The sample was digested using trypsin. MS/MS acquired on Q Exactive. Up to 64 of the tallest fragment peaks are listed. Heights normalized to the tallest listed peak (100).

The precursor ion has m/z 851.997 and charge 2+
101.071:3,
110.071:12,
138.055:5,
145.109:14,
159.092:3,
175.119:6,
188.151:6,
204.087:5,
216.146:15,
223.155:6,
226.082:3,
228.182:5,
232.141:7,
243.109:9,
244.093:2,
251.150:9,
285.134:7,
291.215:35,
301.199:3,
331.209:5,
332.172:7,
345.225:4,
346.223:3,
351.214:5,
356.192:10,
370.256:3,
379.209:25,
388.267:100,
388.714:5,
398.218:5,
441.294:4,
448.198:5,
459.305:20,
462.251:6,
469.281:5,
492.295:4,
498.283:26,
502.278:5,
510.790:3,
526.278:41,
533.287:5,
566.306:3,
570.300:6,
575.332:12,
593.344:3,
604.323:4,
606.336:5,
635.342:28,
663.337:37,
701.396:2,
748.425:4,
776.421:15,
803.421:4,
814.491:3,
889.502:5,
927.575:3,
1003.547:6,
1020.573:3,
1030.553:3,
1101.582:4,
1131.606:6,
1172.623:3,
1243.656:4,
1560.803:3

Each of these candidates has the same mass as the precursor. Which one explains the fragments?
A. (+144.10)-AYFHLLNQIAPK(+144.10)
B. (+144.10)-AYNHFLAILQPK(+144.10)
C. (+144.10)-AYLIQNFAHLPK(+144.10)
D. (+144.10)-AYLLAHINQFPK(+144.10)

(+144.10)-AYFHLLNQIAPK(+144.10), listed as A.

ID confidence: 0.99
Peak annotations: 101.071: imm Q, 110.071: imm H, 145.109: whole tag, 188.151: a1, 216.146: b1, 223.155: internal-HL-CO, 243.109: internal-NQ, 251.150: internal-HL, 285.134: internal-FH, 291.215: y1, 351.214: a2, 356.192: internal-LNQ, 370.256: y2-H2O, 379.209: b2, 388.267: y2, 398.218: internal-FHL, 441.294: y3-H2O, 448.198: internal-YFH, 459.305: y3, 498.283: a3, 502.278: b7++, 526.278: b3, 566.306: b8++, 635.342: a4, 663.337: b4, 748.425: a5, 776.421: b5, 814.491: y6, 889.502: b6, 927.575: y7, 1003.547: b7, 1131.606: b8